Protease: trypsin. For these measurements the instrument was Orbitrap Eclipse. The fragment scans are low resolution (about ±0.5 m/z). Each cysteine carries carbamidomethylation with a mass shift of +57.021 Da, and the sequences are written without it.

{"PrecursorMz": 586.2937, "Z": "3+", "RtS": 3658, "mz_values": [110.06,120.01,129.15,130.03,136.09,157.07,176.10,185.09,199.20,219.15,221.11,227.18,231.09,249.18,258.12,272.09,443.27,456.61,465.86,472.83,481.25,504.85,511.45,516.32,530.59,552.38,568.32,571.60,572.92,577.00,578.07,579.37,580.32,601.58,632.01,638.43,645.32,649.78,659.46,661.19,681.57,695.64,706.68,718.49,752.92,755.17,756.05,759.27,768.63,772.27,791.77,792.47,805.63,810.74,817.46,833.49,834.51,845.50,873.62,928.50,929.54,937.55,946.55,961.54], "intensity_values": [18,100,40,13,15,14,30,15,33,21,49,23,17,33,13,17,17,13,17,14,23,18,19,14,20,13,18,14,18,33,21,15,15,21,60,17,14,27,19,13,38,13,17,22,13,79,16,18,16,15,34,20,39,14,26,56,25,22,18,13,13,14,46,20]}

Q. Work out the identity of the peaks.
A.
- 272.09: y2
- 443.27: y4
- 718.49: y6
- 833.49: y7
- 961.54: y8
- 481.25: y8^2+
- 632.01: y11^2+
- 681.57: y12^2+
- 755.17: y13^2+
- 805.63: y14^2+
- 249.18: b2
- 791.77: b14^2+
- 231.09: b2-H2O
- 511.45: b9-H2O^2+
- 221.11: a2
- 120.01: F immonium
- 834.51: y7 isotope

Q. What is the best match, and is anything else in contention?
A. FTFVSDVKDFQGNPR
Conf.: 0.99
Alternatives: nothing close

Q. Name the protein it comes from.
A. DNA topoisomerase I (TGME49_234360, S8F040), residues 786 to 800.

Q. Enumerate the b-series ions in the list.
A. b2 and b14.

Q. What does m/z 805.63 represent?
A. m/z 805.63: y14^2+, the last 14 residues (TFVSDVKDFQGNPR), charge 2+.